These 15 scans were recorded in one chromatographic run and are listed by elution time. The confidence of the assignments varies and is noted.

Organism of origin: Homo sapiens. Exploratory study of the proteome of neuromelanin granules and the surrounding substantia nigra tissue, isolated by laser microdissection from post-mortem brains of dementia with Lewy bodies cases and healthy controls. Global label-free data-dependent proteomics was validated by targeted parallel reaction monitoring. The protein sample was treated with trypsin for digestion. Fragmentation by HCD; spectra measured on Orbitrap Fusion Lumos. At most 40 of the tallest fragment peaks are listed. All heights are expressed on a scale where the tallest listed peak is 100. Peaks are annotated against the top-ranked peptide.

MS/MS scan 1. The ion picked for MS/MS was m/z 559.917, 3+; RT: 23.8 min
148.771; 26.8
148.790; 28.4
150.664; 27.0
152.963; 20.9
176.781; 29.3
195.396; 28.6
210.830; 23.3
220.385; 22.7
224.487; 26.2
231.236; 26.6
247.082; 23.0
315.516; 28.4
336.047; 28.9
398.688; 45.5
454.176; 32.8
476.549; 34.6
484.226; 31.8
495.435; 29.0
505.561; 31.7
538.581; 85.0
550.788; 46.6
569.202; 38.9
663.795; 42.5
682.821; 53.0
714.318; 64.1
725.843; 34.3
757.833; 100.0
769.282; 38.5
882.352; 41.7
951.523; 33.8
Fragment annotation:
| m/z | ion |
|---|---|
| 398.688 | b6(2+) |
| 454.176 | y3 |
| 476.549 | y11(3+) |
| 505.561 | y12(3+) |
| 538.581 | precursor-CH4SO(3+) |
| 569.202 | y4 |
| 663.795 | y10(2+) |
| 714.318 | y11(2+) |
| 757.833 | y12(2+) |
| 769.282 | y6 |
Shortlist:
* YSTHLH[Carbamidomethyl]LAEDC[Carbamidomethyl]M[Oxidation]K, tentative
* YSTH[Carbamidomethyl]LHLAEDC[Carbamidomethyl]M[Oxidation]K, speculative
The fragments leave the site open.

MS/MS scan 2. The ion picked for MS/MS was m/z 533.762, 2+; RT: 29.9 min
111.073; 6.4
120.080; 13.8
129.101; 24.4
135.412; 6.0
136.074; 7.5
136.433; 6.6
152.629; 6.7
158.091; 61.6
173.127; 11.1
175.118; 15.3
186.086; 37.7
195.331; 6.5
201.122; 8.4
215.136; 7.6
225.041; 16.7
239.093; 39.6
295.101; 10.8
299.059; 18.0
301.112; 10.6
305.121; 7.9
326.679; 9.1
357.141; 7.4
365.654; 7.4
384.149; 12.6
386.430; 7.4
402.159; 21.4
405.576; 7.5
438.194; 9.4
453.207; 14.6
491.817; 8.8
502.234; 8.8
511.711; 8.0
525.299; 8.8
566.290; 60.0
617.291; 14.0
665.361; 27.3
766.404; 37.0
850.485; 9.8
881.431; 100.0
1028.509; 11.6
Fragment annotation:
| m/z | ion |
|---|---|
| 136.074 | imm. Y |
| 158.091 | a2 |
| 173.127 | internal TV-CO |
| 175.118 | y1 |
| 186.086 | b2 |
| 201.122 | internal TV |
| 301.112 | b3 |
| 384.149 | b4-H2O |
| 402.159 | b4 |
| 453.207 | y3 |
| 566.290 | y4 |
| 665.361 | y5 |
| 766.404 | y6 |
| 881.431 | y7 |
Shortlist:
* [Carbamidomethyl]-GADTVIYDR, fair

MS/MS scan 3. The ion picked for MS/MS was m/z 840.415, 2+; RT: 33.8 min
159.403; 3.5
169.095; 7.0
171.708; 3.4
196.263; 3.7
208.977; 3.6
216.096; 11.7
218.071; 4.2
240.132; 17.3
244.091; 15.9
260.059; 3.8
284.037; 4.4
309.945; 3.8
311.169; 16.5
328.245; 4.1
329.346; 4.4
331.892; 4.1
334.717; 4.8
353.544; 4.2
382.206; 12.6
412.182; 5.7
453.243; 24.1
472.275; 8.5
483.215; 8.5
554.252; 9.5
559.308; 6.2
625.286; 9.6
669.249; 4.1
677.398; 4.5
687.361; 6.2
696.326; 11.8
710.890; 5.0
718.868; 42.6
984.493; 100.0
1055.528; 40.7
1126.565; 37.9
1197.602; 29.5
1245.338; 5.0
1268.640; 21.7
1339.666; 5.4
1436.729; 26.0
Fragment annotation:
| m/z | ion |
|---|---|
| 169.095 | internal PA |
| 216.096 | a2 |
| 240.132 | internal PAA |
| 244.091 | b2 |
| 311.169 | internal PAAA |
| 382.206 | internal PAAAA |
| 412.182 | b4 |
| 453.243 | internal PAAAAA |
| 472.275 | y4 |
| 483.215 | b5 |
| 554.252 | b6 |
| 559.308 | y5 |
| 625.286 | b7 |
| 687.361 | y7 |
| 696.326 | b8 |
| 718.868 | y16(2+) |
| 984.493 | y10 |
| 1055.528 | y11 |
| 1126.565 | y12 |
| 1197.602 | y13 |
| 1268.640 | y14 |
| 1339.666 | y15 |
| 1436.729 | y16 |
Shortlist:
* [Carbamidomethyl]-GEPAAAAAPEAGASPVEK, tentative
* GE[Carbamidomethyl]PAAAAAPEAGASPVEK, speculative
The fragments leave the site open.

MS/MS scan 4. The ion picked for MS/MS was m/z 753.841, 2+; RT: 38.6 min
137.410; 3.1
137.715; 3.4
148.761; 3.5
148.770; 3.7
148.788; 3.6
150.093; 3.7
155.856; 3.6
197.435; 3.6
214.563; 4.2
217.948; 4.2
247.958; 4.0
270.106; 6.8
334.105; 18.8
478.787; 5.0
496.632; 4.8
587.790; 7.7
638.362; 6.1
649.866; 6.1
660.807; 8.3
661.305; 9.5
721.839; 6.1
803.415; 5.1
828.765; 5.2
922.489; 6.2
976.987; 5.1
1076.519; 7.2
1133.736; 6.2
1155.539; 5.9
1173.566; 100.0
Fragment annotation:
| m/z | ion |
|---|---|
| 270.106 | b3-CH4SO |
| 334.105 | b3 |
| 660.807 | y12(2+) |
| 661.305 | y12(2+) 13C |
| 721.839 | precursor-CH4SO(2+) |
| 803.415 | y7 |
| 1076.519 | y10 |
| 1155.539 | y11-H2O |
| 1173.566 | y11 |
Shortlist:
* DAM[Oxidation]PSDAN[Deamidated]LNSINK, speculative
* DAM[Oxidation]PSDANLNSIN[Deamidated]K, speculative
* DAM[Oxidation]PSDANLN[Deamidated]SINK, speculative
The fragments leave the site open.

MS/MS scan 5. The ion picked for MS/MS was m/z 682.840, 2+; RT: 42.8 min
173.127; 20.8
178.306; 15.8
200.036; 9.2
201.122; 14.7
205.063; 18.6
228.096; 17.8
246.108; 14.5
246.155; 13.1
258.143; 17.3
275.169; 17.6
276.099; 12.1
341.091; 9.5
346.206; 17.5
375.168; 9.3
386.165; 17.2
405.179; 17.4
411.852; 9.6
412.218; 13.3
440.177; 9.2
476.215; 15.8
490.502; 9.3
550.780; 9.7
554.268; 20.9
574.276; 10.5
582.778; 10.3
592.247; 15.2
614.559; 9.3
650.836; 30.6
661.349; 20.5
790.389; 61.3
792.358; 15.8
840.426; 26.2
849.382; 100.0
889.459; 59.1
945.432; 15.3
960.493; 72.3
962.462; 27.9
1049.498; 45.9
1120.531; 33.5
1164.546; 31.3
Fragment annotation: none
Shortlist: not identified

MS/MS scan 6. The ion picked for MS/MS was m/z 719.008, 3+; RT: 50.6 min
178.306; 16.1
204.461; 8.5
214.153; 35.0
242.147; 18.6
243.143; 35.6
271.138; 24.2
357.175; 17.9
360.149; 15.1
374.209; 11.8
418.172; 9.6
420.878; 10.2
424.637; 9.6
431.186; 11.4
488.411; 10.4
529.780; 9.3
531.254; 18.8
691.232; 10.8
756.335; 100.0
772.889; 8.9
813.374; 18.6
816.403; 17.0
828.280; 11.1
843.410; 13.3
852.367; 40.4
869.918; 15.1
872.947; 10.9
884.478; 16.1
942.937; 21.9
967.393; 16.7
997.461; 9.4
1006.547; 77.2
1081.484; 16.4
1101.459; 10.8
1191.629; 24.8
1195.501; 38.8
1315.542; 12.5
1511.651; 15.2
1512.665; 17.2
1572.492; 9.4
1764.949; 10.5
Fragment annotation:
| m/z | ion |
|---|---|
| 243.143 | a2 |
| 271.138 | b2 |
| 374.209 | internal M[Oxidation]LL |
| 418.172 | b3 |
| 531.254 | b4 |
| 756.335 | y15(2+) |
| 813.374 | y7 |
| 942.937 | y18(2+) |
| 1315.542 | y13 |
| 1511.651 | y15 |
| 1512.665 | y15 13C |
Shortlist:
* [Carbamidomethyl]-NVM[Oxidation]LLPVGSADDGAHSQNEK, speculative

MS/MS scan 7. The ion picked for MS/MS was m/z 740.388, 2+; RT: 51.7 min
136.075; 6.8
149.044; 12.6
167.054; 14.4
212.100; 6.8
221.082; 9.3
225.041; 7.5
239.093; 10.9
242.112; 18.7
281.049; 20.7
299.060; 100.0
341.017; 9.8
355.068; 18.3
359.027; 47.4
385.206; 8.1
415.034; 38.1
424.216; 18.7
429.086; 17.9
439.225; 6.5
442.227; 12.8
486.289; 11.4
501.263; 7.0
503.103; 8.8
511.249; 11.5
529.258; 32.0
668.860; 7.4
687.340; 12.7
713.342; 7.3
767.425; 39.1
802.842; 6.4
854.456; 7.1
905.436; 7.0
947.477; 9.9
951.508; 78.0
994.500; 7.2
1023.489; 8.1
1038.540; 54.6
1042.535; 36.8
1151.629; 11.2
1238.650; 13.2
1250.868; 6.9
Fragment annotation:
| m/z | ion |
|---|---|
| 242.112 | b2 |
| 385.206 | internal PSLS |
| 424.216 | b4-H2O |
| 442.227 | b4 |
| 486.289 | y4 |
| 501.263 | a5 |
| 511.249 | b5-H2O |
| 529.258 | b5 |
| 713.342 | b7 |
| 767.425 | y7 |
| 854.456 | y8 |
| 951.508 | y9 |
| 1038.540 | y10 |
| 1151.629 | y11 |
| 1238.650 | y12 |
Shortlist:
* [Carbamidomethyl]-SPSLSPSPPSPLEK, tentative

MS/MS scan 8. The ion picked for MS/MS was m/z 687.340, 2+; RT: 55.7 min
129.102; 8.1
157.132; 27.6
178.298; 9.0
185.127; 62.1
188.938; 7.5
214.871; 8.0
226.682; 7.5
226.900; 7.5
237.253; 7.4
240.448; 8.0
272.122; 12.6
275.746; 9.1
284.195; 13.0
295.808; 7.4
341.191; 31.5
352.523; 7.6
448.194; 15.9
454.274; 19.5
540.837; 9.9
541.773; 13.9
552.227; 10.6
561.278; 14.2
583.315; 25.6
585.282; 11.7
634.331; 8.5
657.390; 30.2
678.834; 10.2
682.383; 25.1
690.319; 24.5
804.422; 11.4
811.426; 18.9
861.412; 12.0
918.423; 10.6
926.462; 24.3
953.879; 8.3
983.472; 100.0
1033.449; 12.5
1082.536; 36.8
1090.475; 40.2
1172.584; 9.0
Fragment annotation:
| m/z | ion |
|---|---|
| 157.132 | a2 |
| 185.127 | b2 |
| 272.122 | internal VGD |
| 284.195 | b3 |
| 448.194 | y3 |
| 561.278 | y4 |
| 585.282 | b6 |
| 690.319 | y5 |
| 918.423 | y7 |
| 1033.449 | y8 |
| 1090.475 | y9 |
Shortlist:
* ALVGDEVELP[Oxidation]C[Carbamidomethyl]R, fair

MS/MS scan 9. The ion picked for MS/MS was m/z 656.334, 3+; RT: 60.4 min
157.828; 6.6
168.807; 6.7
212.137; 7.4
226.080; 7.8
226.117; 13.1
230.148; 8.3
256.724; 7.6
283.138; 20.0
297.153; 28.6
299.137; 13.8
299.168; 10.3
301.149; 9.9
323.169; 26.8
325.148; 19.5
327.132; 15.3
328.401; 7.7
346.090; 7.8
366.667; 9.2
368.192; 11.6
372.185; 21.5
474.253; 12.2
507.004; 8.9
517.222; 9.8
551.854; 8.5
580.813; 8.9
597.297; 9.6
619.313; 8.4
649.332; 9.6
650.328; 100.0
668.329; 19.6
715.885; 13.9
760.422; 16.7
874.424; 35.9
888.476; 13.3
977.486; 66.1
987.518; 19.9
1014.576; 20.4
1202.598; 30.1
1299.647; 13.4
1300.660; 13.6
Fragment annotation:
| m/z | ion |
|---|---|
| 226.117 | internal PQ |
| 230.148 | y2-H2O |
| 283.138 | b3-H2O |
| 297.153 | internal APAG |
| 301.149 | b3 |
| 323.169 | internal PPQ |
| 372.185 | b4 |
| 597.297 | b7 |
| 650.328 | y11(2+) |
| 668.329 | b8 |
| 977.486 | y8 |
| 1202.598 | y10 |
| 1299.647 | y11 |
| 1300.660 | y11 13C |
Shortlist:
* [Carbamidomethyl]-ATAAPAGAPPQPQDLEFTK, speculative

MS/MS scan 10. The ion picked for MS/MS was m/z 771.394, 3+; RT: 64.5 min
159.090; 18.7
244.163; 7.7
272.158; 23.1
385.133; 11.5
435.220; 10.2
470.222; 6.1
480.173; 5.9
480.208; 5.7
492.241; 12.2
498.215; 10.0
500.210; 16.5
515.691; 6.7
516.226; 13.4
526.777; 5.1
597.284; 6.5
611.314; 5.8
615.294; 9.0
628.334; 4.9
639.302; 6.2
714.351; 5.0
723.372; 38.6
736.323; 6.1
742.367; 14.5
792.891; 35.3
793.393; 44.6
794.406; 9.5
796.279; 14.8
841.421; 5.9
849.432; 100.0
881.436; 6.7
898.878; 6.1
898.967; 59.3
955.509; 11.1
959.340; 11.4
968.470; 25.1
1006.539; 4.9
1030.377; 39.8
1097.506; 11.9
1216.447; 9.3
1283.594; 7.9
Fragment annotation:
| m/z | ion |
|---|---|
| 272.158 | internal AVT |
| 385.133 | b4-H2O |
| 498.215 | b5-H2O |
| 516.226 | b5 |
| 526.777 | y9(2+) |
| 597.284 | b6-H2O |
| 611.314 | y5-NH3 |
| 615.294 | b6 |
| 628.334 | y5 |
| 742.367 | y13(2+) |
| 792.891 | y14(2+) |
| 793.393 | y14(2+) 13C |
| 849.432 | y15(2+) |
| 898.967 | y16(2+) |
| 955.509 | y17(2+) |
Shortlist:
* EGDTLVLTC[Carbamidomethyl]AVTGNPRPN[Deamidated]QIR, tentative
* EGDTLVLTC[Carbamidomethyl]AVTGNPRPNQ[Deamidated]IR, speculative
The fragments leave the site open.

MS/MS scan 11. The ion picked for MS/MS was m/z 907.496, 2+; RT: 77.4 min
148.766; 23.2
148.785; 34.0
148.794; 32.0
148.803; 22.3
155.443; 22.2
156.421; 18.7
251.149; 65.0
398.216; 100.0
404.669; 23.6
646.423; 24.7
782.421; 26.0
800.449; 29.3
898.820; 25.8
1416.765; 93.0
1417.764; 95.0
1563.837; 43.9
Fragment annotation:
| m/z | ion |
|---|---|
| 251.149 | b2 |
| 398.216 | b3 |
| 782.421 | y14(2+) |
| 800.449 | y7 |
| 1416.765 | y13 |
| 1417.764 | y13 13C |
| 1563.837 | y14 |
Shortlist:
* IHFPLATYAPVISAE[Carbamidomethyl]K, speculative

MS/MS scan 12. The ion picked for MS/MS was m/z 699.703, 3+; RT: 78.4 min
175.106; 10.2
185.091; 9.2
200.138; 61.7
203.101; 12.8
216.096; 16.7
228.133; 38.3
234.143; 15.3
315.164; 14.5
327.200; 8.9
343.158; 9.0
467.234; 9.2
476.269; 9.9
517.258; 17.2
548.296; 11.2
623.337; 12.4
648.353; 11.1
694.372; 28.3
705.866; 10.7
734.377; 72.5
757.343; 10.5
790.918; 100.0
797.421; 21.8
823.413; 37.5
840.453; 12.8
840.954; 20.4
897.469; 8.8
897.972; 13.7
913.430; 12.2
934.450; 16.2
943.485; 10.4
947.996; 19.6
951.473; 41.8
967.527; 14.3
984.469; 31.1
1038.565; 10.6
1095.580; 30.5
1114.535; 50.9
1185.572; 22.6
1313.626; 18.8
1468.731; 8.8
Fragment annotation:
| m/z | ion |
|---|---|
| 175.106 | a2 |
| 185.091 | b2-H2O |
| 203.101 | b2 |
| 216.096 | internal TN |
| 315.164 | internal TNV |
| 327.200 | internal NVL |
| 517.258 | b5 |
| 548.296 | y10(2+) |
| 648.353 | y12(2+) |
| 705.866 | y13(2+) |
| 734.377 | y14(2+) |
| 790.918 | y15(2+) |
| 797.421 | y6 |
| 840.453 | y16(2+) |
| 840.954 | y16(2+) 13C |
| 897.469 | y17(2+) |
| 897.972 | y17(2+) 13C |
| 947.996 | y18(2+) |
| 967.527 | y8 |
| 1038.565 | y9 |
| 1095.580 | y10 |
Shortlist:
* TTTNVLGDSLGAGIVEH[Carbamidomethyl]LSR, tentative
* TTTNVLGDSLGAGIVE[Carbamidomethyl]HLSR, speculative
The fragments leave the site open.

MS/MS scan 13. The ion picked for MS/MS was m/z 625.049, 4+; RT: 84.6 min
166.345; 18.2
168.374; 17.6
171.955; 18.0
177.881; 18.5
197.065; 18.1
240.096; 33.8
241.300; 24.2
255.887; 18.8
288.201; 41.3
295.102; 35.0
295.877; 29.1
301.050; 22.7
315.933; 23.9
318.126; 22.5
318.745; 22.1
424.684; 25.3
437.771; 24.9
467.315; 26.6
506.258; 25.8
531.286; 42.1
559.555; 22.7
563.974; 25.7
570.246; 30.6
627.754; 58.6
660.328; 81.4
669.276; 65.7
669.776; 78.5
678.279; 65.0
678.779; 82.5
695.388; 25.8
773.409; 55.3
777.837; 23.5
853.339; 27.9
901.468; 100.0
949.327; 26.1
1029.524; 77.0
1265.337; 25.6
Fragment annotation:
| m/z | ion |
|---|---|
| 288.201 | y2 |
| 424.684 | b7(2+) |
| 506.258 | y8-H2O(2+) |
| 531.286 | y4 |
| 570.246 | b9(2+) |
| 627.754 | b10(2+) |
| 660.328 | y5 |
| 669.276 | b11-H2O(2+) |
| 669.776 | b11-H2O(2+) 13C |
| 678.279 | b11(2+) |
| 678.779 | b11(2+) 13C |
| 773.409 | y6 |
| 901.468 | y7 |
| 1029.524 | y8 |
Shortlist:
* [Carbamidomethyl]-HNHDLSSYQDTIQQLENELR, speculative
* H[Carbamidomethyl]NHDLSSYQDTIQQLENELR, speculative
* HNH[Carbamidomethyl]DLSSYQDTIQQLENELR, speculative
* HNHD[Carbamidomethyl]LSSYQDTIQQLENELR, speculative
The fragments leave the site open.

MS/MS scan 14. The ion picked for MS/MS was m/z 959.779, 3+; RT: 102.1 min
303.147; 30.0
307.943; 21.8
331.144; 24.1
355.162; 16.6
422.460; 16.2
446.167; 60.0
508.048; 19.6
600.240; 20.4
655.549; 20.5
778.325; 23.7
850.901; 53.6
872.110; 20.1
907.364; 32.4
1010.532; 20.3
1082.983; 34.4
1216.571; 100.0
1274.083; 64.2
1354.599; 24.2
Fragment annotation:
| m/z | ion |
|---|---|
| 303.147 | a2 |
| 331.144 | b2 |
| 446.167 | b3 |
| 600.240 | b5 |
| 778.325 | y6 |
| 850.901 | y15(2+) |
| 907.364 | y7 |
| 1216.571 | y22(2+) |
| 1274.083 | y23(2+) |
Shortlist:
* [Carbamidomethyl]-IC[Carbamidomethyl]DPGLTSFEPEALGNLVEGM[Oxidation]DFHR, speculative

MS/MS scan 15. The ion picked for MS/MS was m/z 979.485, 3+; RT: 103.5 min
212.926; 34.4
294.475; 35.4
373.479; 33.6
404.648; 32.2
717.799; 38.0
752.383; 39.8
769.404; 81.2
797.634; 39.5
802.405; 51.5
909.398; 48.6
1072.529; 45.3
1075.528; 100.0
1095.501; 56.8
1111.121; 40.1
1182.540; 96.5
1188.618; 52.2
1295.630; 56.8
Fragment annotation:
| m/z | ion |
|---|---|
| 752.383 | b7-NH3 |
| 769.404 | b7 |
| 909.398 | y8 |
| 1072.529 | b10 |
| 1075.528 | y21-H2O(2+) |
| 1095.501 | y10 |
| 1182.540 | y11 |
| 1295.630 | y12 |
Shortlist:
* VAEQLEVGM[Oxidation]VGVNEGLISSVEC[Carbamidomethyl]P[Oxidation]FGGVK, speculative